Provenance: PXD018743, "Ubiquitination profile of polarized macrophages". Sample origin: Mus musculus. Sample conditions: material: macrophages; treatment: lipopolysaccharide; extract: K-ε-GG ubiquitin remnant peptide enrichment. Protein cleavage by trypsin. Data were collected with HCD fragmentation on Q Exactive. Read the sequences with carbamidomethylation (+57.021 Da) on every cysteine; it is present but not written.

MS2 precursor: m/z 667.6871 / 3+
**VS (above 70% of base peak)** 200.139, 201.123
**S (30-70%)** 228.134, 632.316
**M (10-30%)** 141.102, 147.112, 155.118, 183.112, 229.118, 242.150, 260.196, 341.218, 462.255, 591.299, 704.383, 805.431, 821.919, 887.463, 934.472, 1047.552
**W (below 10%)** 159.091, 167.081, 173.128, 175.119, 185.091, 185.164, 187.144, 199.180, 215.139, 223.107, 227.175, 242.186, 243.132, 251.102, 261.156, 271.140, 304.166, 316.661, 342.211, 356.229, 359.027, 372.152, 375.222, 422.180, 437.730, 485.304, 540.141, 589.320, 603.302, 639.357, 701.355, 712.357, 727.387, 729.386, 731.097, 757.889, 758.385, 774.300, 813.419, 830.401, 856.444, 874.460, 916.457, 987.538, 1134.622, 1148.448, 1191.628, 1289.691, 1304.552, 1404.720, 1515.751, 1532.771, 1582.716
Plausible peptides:
  NIIQQDK(+114.04)LETLESDIK (99%)
PTMs: a diglycine remnant of ubiquitin on K7 | Elemental formula: C85H145N23O32 | Calculated mass: 2000.0426 Da | Precursor error: -1.6 ppm | Matched intensity: 67% | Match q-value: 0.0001 | Protein: Phosphatidylinositol 4-phosphate 3-kinase C2 domain-containing subunit alpha (Pik3c2a, Q61194) | Protein's organism: Mus musculus | Precursor neutral mass: 2000.039 Da
Ion assignments:
  200.14 a2
  201.12 internal DI-28
  228.13 b2
  805.43 y7
  260.20 y2
  934.47 y8
  591.30 y5
  821.92 y13-18^2+
  147.11 y1
  1047.55 y9
  242.15 internal IQ
  704.38 y6
  462.26 y4
  887.46 y14^2+
  341.22 b3
  229.12 internal DI
  758.39 y12-17^2+
  1404.72 y11
  757.89 y12-18^2+
  916.46 y8-18
  199.18 internal II-28
  1532.77 y12
  1515.75 y12-17
  215.14 internal TL
  187.14 internal TL-28
  1289.69 y10
  712.36 b6
  375.22 y3
  227.18 internal II
  243.13 internal LE
  356.23 internal K(+114.04)L
  372.15 internal QQD
  242.19 y2-18